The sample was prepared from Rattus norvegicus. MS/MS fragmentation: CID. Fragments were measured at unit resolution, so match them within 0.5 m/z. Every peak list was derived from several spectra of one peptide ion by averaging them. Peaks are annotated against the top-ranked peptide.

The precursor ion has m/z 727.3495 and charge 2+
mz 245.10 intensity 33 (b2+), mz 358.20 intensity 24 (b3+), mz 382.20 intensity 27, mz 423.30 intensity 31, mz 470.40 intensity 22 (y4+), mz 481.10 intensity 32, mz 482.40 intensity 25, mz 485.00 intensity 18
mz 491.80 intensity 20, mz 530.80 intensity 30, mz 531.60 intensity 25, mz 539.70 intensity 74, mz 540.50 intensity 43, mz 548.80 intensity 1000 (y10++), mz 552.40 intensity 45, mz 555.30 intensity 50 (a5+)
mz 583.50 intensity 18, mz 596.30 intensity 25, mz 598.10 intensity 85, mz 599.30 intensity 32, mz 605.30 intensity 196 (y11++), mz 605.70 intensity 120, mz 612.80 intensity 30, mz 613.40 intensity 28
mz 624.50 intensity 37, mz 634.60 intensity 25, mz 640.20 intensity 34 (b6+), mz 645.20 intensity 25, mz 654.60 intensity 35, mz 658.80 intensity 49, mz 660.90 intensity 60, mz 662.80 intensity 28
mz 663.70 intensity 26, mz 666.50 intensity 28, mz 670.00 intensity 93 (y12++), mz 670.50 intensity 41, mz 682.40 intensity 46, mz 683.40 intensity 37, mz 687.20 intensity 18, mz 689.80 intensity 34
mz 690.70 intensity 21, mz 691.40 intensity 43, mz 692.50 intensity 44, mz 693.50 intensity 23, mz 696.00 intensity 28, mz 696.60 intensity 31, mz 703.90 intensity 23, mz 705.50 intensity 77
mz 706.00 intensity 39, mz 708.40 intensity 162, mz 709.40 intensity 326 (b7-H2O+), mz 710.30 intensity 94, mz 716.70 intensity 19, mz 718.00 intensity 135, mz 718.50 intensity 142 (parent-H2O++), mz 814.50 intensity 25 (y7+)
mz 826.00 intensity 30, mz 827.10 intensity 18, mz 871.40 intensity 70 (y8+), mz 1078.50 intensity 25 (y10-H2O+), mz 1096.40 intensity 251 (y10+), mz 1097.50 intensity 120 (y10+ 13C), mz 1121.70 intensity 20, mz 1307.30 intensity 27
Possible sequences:
#1 DEIPQGSQEHSVK [99%]
Calculated monoisotopic mass: 1452.6845 Da; Explained intensity: 54%; Bond coverage: 6 of 12; Stretches of unproven order: P4-Q5, S7-E9, H10-K13